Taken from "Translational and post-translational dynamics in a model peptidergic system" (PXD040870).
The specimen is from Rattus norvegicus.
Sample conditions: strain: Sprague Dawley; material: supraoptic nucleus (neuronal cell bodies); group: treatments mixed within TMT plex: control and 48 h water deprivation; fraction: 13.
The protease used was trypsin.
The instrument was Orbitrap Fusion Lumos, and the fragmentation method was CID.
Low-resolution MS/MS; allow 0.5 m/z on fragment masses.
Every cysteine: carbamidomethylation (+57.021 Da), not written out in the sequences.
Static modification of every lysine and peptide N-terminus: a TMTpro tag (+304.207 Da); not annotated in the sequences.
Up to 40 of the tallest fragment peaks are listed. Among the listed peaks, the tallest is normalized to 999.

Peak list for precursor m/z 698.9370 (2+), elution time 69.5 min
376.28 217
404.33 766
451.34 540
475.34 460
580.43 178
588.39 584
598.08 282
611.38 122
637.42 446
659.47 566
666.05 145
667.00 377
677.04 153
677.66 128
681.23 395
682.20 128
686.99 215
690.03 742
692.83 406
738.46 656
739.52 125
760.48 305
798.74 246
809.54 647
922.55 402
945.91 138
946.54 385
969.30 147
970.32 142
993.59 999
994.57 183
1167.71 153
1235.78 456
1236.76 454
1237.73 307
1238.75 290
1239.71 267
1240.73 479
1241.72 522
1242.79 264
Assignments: [(451.34, "y1+"), (580.43, "y2+"), (809.54, "y4+"), (922.55, "y5+"), (475.34, "b2+"), (588.39, "b3+"), (946.54, "b6+"), (690.03, "p-H2O++")]
Match: IGLQTEK
Probability correct: 0.45
Other contenders: AVLETQK - 0.40
More than one sequence is compatible with the scan.
Neutral mass: 1395.859 Da